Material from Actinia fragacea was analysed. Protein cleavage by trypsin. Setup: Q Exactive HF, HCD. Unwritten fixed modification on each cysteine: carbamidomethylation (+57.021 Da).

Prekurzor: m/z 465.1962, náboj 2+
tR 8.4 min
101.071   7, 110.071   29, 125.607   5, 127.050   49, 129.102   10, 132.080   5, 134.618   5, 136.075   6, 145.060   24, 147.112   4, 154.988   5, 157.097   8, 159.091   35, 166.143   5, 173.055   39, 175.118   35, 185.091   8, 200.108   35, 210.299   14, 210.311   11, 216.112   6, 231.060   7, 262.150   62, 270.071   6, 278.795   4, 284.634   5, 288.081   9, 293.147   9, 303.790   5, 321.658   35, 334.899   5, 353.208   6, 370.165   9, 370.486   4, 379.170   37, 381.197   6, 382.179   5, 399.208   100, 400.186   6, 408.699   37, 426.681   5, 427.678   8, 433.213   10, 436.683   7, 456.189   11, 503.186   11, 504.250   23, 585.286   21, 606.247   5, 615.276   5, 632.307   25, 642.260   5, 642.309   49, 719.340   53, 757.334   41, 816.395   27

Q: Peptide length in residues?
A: 8 residues.

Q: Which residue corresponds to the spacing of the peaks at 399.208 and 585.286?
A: With a residue mass of 186.079, tryptophan (W) matches the gap of 186.078.

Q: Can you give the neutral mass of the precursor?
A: 928.378 Da. Working: subtract the proton mass 1.00728 from the m/z, then multiply by 2.

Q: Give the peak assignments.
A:
mz,ion
110.07,imm(H)
145.06,a(2)
159.09,imm(W)
173.06,b(2)
175.12,y(1)
231.06,internal DN[Deamidated]
262.15,y(2)
270.07,b(3)-18
284.63,y(4)-17^2
288.08,b(3)
293.15,y(4)^2
321.66,y(5)^2
370.17,y(6)-18^2
379.17,y(6)^2
381.20,y(3)-18
382.18,y(3)-17
399.21,y(3)
427.68,y(7)-18^2
436.68,y(7)^2
456.19,p-18^2
585.29,y(4)
642.31,y(5)
757.33,y(6)

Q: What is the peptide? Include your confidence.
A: GDN[Deamidated]GWHSR (prob. 99%)

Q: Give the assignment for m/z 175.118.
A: m/z 175.118 = y(1); the last residue (R), charge 1+.

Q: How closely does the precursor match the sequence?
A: Theoretical m/z 465.1966; mass error -1.0 ppm.

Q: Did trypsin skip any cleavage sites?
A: No, none.

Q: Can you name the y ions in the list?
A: y1, y2, y3, y4, y5, y6 and y7.